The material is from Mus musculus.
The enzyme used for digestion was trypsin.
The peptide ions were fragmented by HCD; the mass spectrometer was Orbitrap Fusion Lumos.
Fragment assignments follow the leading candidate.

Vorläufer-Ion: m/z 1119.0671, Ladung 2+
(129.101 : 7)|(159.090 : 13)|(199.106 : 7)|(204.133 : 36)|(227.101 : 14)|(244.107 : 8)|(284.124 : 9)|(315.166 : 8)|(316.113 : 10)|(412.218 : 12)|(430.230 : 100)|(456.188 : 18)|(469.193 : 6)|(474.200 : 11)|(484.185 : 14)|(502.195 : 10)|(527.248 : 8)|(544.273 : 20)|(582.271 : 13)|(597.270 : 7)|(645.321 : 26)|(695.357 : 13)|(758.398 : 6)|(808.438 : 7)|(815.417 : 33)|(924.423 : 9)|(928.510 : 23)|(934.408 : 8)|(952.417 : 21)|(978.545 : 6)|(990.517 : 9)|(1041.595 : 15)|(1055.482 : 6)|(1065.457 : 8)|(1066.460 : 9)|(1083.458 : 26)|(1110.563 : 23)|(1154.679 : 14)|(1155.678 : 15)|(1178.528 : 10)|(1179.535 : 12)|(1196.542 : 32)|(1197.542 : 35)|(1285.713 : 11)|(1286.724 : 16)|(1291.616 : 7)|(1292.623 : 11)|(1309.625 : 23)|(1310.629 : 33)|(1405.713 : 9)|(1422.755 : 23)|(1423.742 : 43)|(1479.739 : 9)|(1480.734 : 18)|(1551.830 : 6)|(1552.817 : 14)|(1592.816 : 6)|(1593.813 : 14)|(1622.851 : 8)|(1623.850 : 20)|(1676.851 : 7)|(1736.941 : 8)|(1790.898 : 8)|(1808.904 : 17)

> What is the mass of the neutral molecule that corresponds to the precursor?
With 1.00728 as the proton mass, (m/z − 1.00728) × 2 = 2236.120 Da.

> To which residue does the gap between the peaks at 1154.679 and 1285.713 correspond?
The distance between the peaks is 131.034, which fits the residue mass of methionine (M), 131.040.

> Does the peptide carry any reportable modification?
None.

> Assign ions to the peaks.
y1-H2O 129.101; immonium W 159.090; internal PE-CO 199.106; y2 204.133; internal PE 227.101; internal GW 244.107; internal PEG 284.124; y3-H2O 315.166; b3 316.113; y4-H2O 412.218; y4 430.230; a4 474.200; b4-H2O 484.185; b4 502.195; y5-NH3 527.248; y5 544.273; b5-H2O 597.270; y6 645.321; y7 758.398; a8 924.423; y9 928.510; b8-H2O 934.408; b8 952.417; y10 1041.595; b9 1083.458; precursor-NH3 2+ 1110.563; y11 1154.679; y11 iso1 1155.678; b10-H2O 1178.528; b10-H2O iso1 1179.535; b10 1196.542; b10 iso1 1197.542; y12 1285.713; y12 iso1 1286.724; b11-H2O 1291.616; b11-H2O iso1 1292.623; b11 1309.625; b11 iso1 1310.629; b13 1479.739; y14 1551.830; b14 1592.816; y15 1622.851

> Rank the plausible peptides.
EEGWLAEHMLILGITNPEGK - very high, 99%

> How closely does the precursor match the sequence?
The error is -0.1 ppm, given a calculated m/z of 1119.0672.

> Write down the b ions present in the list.
b3, b4, b8, b9, b10, b11, b13 and b14.

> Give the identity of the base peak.
m/z 430.230 corresponds to y4, i.e. the last 4 residues (PEGK), charge 1+.

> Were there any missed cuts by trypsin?
No, none.